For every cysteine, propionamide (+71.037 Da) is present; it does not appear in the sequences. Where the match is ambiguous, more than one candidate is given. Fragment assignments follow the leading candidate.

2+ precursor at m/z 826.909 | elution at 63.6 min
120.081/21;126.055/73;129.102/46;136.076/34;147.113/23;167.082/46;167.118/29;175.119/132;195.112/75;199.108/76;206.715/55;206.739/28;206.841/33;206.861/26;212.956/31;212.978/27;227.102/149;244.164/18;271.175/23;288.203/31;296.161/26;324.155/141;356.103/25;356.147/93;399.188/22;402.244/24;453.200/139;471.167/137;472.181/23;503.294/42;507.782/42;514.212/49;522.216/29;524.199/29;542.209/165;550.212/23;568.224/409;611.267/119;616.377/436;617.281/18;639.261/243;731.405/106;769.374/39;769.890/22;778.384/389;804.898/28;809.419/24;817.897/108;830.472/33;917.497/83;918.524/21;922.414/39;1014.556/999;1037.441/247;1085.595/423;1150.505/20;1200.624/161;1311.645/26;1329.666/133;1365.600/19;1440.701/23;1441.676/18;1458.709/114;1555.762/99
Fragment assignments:
y1 +R: 175.119
y2 +I: 288.203
y3 +N: 402.244
y4 +T: 503.294
y5 +I: 616.377
y6 +D: 731.405
y7 +V: 830.472
y8 +S: 917.497
y9 +P: 1014.556
y9^2: 507.782
y10 +A: 1085.595
y11 +D: 1200.624
y12 +E: 1329.666
y13 +E: 1458.709
y14 +P: 1555.762
y14^2: 778.384
b2 +PP: 195.112
b3 +E: 324.155
b4 +E: 453.200
b5 +D: 568.224
b6 +A: 639.261
b9 +PSV: 922.414
b10 +D: 1037.441
y2-17: 271.175
y12-18: 1311.645
y13-18: 1440.701
y13-17: 1441.676
y14-18^2: 769.374
b5-18: 550.212
a2: 167.118
a3: 296.161
a6: 611.267
p-18^2: 817.897
internal PE-28: 199.108
internal PE: 227.102
internal PEE: 356.147
internal PSVD: 399.188
internal PEEDA: 542.209
Top hit: PPEEDAPSVDITNIR
Chance of being right: 99%
PTMs: none; Calculated monoisotopic mass: 1651.8053 Da; Explained intensity: 86%; Bond coverage: 14 of 14; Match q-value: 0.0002; From protein: Transketolase (TKT, Q6B855); Position in protein: 288-302; Precursor neutral mass: 1651.803 Da; Peptide ends: one end was not made by the enzyme; Stretches of unproven order: none

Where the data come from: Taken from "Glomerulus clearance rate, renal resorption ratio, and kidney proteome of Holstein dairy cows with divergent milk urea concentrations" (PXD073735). Organism(s): Bos taurus. Experimental condition: strain: German Holstein; material: kidney cortex and medulla; medium: total mixed ration, 15% crude protein. Peptides were produced with trypsin as the protease. Note that the instrument was Q Exactive HF.